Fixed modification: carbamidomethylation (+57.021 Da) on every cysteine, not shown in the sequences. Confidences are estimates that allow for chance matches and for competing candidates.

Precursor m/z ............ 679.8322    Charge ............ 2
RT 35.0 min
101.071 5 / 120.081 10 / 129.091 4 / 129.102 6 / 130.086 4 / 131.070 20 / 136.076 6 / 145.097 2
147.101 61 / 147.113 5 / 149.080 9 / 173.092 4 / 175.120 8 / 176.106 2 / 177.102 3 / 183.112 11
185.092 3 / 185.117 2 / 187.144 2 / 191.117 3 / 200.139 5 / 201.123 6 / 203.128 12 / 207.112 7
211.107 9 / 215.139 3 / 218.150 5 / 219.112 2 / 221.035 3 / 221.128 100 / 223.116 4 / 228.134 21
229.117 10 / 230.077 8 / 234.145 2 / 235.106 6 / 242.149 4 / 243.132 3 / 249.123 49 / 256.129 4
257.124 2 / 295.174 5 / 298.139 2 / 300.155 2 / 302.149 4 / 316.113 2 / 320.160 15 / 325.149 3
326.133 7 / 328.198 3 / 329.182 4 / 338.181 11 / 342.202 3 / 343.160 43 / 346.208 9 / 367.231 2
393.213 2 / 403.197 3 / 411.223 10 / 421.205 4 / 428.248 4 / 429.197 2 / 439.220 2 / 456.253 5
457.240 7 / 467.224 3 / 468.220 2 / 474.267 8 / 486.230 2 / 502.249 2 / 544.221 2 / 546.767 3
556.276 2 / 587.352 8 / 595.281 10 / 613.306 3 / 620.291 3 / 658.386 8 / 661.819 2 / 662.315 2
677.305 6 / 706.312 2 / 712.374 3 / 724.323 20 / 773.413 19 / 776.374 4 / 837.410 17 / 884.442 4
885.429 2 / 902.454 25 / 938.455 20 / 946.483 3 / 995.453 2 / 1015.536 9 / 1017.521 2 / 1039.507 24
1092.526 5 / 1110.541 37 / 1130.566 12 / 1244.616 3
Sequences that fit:
- TFATTLEQEYR - firm
Precursor mass error: -1.1 ppm; Intensity explained: 43%; Backbone bonds with an ion: 9 of 10; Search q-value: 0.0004; Protein match: Ketol-acid reductoisomerase, chloroplastic (At3g58610, Q05758); Measured neutral mass: 1357.650 Da; Specificity: one end was not made by the enzyme; Residues whose order the peaks leave open: T1-F2
Fragment assignments:
- 101.07: imm. Q
- 120.08: imm. F
- 136.08: imm. Y
- 145.10: internal AT-CO
- 173.09: internal AT
- 175.12: y1
- 187.14: internal TL-CO
- 191.12: internal FA-CO
- 215.14: internal TL
- 219.11: internal FA
- 221.13: a2
- 243.13: internal LE
- 249.12: b2
- 302.15: b3-H2O
- 320.16: b3
- 338.18: y2
- 393.21: a4
- 403.20: b4-H2O
- 421.21: b4
- 467.22: y3
- 546.77: y9-H2O(2+)
- 595.28: y4
- 706.31: y5-H2O
- 724.32: y5
- 837.41: y6
- 938.46: y7
- 1039.51: y8
- 1092.53: y9-H2O
- 1110.54: y9

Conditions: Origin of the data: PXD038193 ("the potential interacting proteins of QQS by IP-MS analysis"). Sampled organism(s): Arabidopsis thaliana. Protease for the digest: trypsin. These are HCD spectra acquired on LTQ.